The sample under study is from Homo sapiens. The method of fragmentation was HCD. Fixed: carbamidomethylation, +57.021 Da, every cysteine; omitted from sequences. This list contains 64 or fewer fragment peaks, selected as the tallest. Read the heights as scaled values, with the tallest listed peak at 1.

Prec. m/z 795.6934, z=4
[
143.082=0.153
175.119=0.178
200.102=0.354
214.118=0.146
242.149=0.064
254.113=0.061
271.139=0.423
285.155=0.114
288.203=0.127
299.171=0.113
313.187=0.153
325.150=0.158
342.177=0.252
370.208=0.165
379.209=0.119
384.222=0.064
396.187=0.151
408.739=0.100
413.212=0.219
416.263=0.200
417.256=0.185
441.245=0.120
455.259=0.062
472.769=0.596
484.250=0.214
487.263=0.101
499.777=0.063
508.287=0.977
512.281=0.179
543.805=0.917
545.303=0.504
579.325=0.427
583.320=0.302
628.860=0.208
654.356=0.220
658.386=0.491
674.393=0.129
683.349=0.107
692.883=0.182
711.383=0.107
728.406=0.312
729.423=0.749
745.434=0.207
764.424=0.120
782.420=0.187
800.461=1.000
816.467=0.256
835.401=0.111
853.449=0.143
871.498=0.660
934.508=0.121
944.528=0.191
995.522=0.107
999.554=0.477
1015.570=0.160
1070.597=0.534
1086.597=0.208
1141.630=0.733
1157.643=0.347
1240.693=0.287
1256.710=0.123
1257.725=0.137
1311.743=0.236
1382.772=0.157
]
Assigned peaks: 800.461 is y7, 508.287 is b11^2, 543.805 is b12^2, 729.423 is y6, 1141.630 is y11, 871.498 is y8, 472.769 is b10^2, 1070.597 is y10, 545.303 is y4, 658.386 is y5, 999.554 is y9, 579.325 is b13^2, 271.139 is internal-AAQ, 200.102 is internal-AQ, 1157.643 is b13, 728.406 is b16^2, 1240.693 is y12, 816.467 is b9, 342.177 is internal-AAQA, 1311.743 is y13, 628.860 is b14^2, 1086.597 is b12, 745.434 is b8, 416.263 is y3, 944.528 is b10, 692.883 is b15^2, 175.119 is y1, 370.208 is internal-VAAQ, 1015.570 is b11, 1382.772 is y14, 313.187 is internal-AAAV, 143.082 is internal-AA, 214.118 is internal-AAA, 674.393 is b7, 288.203 is y2, 1256.710 is b14, 934.508 is b21^2, 379.209 is b4, 285.155 is internal-AAAA, 299.171 is internal-AVQ, 408.739 is b9^2, 242.149 is b3, 499.777 is b11-NH3^2
Candidate sequences: {"LAGHPVVAAQAAAVQAAAAQAAVAAQAAALEQLR picked at isotope +1": "90%"}
Elemental formula: C138H232N44O42; Theoretical neutral mass: 3177.7371 Da; Explained intensity: 82%; Backbone bonds with an ion: 26 of 33; Protein: AT-rich interactive domain-containing protein 3A (ARID3A, Q99856); Position in protein: 417-450; Species: Homo sapiens